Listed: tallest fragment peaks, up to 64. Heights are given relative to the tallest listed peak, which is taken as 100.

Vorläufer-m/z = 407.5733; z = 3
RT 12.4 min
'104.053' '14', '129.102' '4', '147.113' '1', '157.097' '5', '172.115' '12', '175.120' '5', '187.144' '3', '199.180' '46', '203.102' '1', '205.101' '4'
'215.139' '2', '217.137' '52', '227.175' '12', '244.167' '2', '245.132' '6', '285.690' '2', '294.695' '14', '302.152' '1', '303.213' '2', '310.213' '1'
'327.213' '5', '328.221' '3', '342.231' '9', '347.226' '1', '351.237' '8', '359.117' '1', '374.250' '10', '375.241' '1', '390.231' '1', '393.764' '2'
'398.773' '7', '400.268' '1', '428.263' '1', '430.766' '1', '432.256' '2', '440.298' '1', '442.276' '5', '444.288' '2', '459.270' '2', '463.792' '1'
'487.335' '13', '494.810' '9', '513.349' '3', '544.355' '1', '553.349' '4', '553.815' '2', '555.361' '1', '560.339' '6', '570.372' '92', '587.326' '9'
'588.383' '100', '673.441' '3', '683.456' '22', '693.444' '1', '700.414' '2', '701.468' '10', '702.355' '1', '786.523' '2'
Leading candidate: TMTTLLKERK - 0.90
Mods: none
Monoisotopic mass: 1219.6958 Da
Explained intensity: 10%
Measured neutral mass: 1219.698 Da
Peak annotations: 104.053 imm. M; 129.102 y_1-H2O; 147.113 y_1; 205.101 a_2; 303.213 y_2; 328.221 y_5-H2O 2+; 393.764 y_6 2+; 432.256 y_3; 444.288 y_7 2+; 494.810 y_8 2+; 560.339 y_9 2+; 673.441 y_5; 786.523 y_6

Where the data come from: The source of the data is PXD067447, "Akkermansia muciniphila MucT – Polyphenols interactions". Sample organism: Akkermansia muciniphila ATCC BAA-835. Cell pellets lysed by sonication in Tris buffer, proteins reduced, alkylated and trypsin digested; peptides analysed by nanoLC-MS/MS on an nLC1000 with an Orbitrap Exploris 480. The sample: strain: MucT (ATCC BAA-835); material: cells; medium: basal medium; treatment: vehicle control; time: 21 h. Peptides were produced with trypsin as the protease. Fragmentation was carried out by HCD, with Orbitrap Exploris 480 as the instrument.